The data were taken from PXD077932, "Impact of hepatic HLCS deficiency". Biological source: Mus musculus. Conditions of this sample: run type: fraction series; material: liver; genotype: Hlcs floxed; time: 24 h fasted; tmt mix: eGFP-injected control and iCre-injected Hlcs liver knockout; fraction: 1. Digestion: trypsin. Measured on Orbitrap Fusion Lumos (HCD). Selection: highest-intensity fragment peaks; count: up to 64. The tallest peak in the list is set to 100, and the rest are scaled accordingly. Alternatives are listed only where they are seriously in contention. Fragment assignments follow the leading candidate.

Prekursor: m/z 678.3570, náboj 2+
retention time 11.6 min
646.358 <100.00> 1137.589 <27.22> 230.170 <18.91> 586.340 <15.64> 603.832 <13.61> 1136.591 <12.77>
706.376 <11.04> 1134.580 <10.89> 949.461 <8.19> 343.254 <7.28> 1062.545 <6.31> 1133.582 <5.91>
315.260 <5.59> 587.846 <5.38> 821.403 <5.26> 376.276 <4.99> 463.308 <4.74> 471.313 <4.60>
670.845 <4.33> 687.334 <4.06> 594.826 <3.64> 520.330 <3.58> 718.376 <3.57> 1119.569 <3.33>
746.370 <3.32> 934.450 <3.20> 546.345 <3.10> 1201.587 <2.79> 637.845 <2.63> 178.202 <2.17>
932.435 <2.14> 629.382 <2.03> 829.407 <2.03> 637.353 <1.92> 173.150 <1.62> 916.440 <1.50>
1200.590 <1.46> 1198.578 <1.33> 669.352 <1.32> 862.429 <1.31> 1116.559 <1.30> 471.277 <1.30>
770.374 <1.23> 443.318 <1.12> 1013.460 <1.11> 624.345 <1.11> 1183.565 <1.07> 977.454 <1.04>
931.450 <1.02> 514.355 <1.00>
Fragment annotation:
  230.170 intact tag
  315.260 a1
  343.254 b1
  376.276 y1
  443.318 a2
  463.308 y2
  471.313 b2
  546.345 y3-CH4SO
  586.340 b3
  646.358 precursor-CH4SO++
  669.352 precursor-H2O++
  706.376 y4-CH4SO
  718.376 a4
  746.370 b4
  770.374 y4
  821.403 y5-CH4SO
  829.407 b5-CH4SO
  916.440 b6-CH4SO
  949.461 y6-CH4SO
  1013.460 y6
Ranked matches:
- (+229.16)-LQDC(+57.02)M(+15.99)SK(+229.16) (confident)
Elemental formula: C50[13C]8H100N12[15N]2O18S2; Theoretical neutral mass: 1354.6991 Da; Explained intensity: 61%; Taxon: Mus musculus; Neutral mass: 1354.699 Da